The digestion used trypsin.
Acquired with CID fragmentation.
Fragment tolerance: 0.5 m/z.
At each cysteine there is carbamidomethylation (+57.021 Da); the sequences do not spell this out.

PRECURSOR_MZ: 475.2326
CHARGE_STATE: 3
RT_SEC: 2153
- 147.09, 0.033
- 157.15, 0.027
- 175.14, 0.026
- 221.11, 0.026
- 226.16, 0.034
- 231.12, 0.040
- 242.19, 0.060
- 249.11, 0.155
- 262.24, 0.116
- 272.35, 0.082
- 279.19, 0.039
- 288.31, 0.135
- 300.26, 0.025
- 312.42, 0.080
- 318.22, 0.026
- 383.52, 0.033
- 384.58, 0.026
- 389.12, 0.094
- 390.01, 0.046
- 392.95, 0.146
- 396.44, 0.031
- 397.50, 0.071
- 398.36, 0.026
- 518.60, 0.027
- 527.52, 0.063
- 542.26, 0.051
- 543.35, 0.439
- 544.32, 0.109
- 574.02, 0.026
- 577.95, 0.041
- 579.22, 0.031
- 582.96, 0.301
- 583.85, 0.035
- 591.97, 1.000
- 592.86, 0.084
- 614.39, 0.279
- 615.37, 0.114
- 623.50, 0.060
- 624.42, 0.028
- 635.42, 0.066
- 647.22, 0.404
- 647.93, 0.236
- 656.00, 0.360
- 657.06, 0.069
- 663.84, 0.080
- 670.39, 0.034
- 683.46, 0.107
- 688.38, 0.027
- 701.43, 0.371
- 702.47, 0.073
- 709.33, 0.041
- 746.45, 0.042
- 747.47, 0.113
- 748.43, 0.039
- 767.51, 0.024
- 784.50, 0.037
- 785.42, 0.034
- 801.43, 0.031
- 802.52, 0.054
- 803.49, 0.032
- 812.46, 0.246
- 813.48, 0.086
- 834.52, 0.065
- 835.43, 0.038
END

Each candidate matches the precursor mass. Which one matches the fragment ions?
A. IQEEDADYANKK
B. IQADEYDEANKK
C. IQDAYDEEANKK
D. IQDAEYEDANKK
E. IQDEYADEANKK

IQEEDADYANKK, labeled A. b and y ions with a match: 11 for A, 7 for B, 7 for C, 7 for D and 7 for E.

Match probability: 0.90
Ion assignments:
y1: 147.09
y3: 389.12
y10^2: 591.97
y11^2: 656.00
b2: 242.19
b7: 801.43
y10-H2O^2: 582.96